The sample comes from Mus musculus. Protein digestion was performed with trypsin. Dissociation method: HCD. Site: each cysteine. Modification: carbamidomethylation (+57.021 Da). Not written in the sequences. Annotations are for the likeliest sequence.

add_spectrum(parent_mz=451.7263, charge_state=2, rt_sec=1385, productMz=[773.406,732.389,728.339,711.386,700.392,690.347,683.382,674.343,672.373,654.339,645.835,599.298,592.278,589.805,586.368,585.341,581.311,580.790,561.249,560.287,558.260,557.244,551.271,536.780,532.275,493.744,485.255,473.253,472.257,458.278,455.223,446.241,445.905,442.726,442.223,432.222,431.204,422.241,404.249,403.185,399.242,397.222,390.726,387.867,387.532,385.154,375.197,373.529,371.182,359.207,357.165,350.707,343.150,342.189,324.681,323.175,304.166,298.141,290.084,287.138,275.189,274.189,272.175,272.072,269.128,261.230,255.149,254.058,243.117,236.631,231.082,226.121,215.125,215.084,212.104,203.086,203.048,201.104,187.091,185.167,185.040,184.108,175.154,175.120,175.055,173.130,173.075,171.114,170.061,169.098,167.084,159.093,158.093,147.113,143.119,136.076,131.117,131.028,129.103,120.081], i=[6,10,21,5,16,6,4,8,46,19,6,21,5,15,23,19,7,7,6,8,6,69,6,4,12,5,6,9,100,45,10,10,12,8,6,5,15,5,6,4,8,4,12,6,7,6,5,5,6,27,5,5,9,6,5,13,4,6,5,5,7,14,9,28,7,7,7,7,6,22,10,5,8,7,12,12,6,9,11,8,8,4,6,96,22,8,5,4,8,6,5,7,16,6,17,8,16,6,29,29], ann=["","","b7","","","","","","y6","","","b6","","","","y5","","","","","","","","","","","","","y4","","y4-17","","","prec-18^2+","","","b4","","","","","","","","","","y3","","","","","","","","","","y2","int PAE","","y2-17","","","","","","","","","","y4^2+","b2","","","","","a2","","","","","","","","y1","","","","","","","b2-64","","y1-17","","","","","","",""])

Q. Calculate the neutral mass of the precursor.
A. 901.438 Da, the result of (m/z minus 1.00728) times 2.

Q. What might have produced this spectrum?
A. M[Oxidation]T[Dehydrated]SLPAER (good, 90%)

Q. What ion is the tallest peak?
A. The peak at m/z 472.257 comes from y4, that is, the last 4 residues (PAER), charge 1+.

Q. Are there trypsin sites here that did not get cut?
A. Zero missed sites.